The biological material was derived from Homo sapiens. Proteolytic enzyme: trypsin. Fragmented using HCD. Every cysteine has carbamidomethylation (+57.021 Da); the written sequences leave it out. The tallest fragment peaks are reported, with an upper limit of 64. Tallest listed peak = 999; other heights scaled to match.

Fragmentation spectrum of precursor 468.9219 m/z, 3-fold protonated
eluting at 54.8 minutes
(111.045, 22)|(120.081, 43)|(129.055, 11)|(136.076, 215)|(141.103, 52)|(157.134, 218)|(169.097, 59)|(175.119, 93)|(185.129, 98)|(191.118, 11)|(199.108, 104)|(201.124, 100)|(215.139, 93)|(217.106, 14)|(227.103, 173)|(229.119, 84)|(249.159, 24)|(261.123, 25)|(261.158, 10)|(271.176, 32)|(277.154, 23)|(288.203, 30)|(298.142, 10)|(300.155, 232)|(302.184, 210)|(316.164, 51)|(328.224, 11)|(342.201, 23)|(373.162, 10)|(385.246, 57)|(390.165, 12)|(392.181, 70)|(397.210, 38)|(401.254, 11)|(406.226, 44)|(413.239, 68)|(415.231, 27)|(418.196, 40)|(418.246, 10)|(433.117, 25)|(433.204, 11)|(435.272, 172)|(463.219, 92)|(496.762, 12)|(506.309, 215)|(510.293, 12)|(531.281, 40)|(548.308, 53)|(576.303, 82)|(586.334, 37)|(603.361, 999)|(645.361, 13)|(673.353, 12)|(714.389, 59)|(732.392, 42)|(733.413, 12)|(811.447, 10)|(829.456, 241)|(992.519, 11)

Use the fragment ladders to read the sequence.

Precursor record: m/z 468.9219 | charge 3+ | neutral mass 1403.744 Da.

y ions, from the C-terminus, starting at water plus a proton (19.018):
y1 175.119: +156.101 = R
y2 288.203: +113.084 = L/I
y3 435.272: +147.069 = F
y4 506.309: +71.037 = A
y5 603.361: +97.052 = P
y7 829.456: +226.095 = a gap that could be E + P
y8 992.519: +163.063 = Y
Gap from the last y ion to MH+: 412.23 = a stretch of undetermined residues

b-ion ladder, read starting at the N-terminus, from a single proton (1.007):
b2 185.129: +184.122 = a gap that could be A + L/I
b3 300.155: +115.026 = D
b4 413.239: +113.084 = L/I
b5 576.303: +163.064 = Y
b6 673.353: +97.050 = P

From b 673.353, y 603.361 and the neutral mass: 129.04 = E

That gives {184.122}DLYPEPAFLR; these steps do not settle the rest. L stands for leucine or isoleucine, which have the same mass.

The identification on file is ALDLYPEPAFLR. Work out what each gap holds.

- AL: calculated 184.121, observed 184.122
Whole peptide: calculated 1403.745 Da, measured 1403.744.

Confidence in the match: almost certain, 99%
Assigned peaks:
175.119,y1+
288.203,y2+
435.272,y3+
506.309,y4+
603.361,y5+
302.184,y5++
829.456,y7+
415.231,y7++
992.519,y8+
496.762,y8++
185.129,b2+
300.155,b3+
413.239,b4+
576.303,b5+
673.353,b6+
271.176,y2-NH3+
418.246,y3-NH3+
586.334,y5-NH3+
714.389,y6-H2O+
811.447,y7-H2O+
406.226,y7-H2O++
157.134,a2+
385.246,a4+
548.308,a5+
645.361,a6+
141.103,PA-CO internal
169.097,PA internal
199.108,PE-CO internal
201.124,LD-CO internal
227.103,PE internal
229.119,LD internal
249.159,LY-CO internal
261.123,YP internal
261.158,FL internal
277.154,LY internal
298.142,EPA internal
316.164,PAF internal
342.201,LDL internal
390.165,YPE internal
392.181,DLY internal
120.081,imm. F
136.076,imm. Y